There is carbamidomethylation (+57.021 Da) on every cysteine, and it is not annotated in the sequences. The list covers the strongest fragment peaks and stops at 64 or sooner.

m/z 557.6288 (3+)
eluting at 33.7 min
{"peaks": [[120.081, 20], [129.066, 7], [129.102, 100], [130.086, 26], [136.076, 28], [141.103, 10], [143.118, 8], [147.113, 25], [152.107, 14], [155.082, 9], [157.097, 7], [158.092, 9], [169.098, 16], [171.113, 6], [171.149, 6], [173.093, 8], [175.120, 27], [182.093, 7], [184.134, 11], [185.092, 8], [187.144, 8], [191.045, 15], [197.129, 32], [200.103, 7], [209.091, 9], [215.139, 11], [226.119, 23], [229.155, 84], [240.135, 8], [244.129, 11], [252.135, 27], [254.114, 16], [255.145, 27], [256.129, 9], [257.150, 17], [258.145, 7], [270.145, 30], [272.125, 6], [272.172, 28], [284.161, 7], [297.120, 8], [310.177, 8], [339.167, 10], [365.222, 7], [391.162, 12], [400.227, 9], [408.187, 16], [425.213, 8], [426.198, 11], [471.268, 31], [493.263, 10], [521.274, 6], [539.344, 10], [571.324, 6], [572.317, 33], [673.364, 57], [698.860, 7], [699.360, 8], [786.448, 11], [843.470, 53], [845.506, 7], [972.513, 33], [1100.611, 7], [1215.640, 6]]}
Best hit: LE[+14.0157]QADKEGITTAQPR
Estimated probability: 0.90
Also possible: none in contention
Mass error: +0.6 ppm
Bond coverage: 12 of 14
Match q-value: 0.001
From protein: Glutamate mutase epsilon subunit (glmE, Q73KI2)
Species: Treponema denticola
Observed mass: 1669.865 Da
Annotation: [(143.118, "int(GI-CO)"), (155.082, "int(TA-H2O)"), (158.092, "y1-NH3"), (171.113, "int(GI)"), (173.093, "int(TA)"), (175.120, "y1"), (187.144, "int(IT-CO)"), (197.129, "int(IT-H2O)"), (200.103, "int(QA)"), (215.139, "int(IT)"), (226.119, "int(QP)"), (229.155, "a2"), (240.135, "int(KE-H2O)"), (244.129, "int(DK)"), (254.114, "int(E[+14.0157]Q-H2O)"), (255.145, "y2-NH3"), (257.150, "b2"), (258.145, "int(KE)"), (272.125, "int(E[+14.0157]Q)"), (272.172, "y2"), (400.227, "y3"), (471.268, "y4"), (572.317, "y5"), (673.364, "y6"), (698.860, "y13-H2O^2+"), (699.360, "y13-H2O^2+ isotope"), (786.448, "y7"), (843.470, "y8"), (972.513, "y9"), (1100.611, "y10"), (1215.640, "y11")]

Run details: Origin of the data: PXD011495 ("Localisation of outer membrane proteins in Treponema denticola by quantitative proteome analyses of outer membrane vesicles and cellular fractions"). The material is from Treponema denticola ATCC 35405. Sample details: strain: ATCC 35405. The digesting enzyme was trypsin. Fragmentation was carried out by HCD, with Q Exactive as the instrument.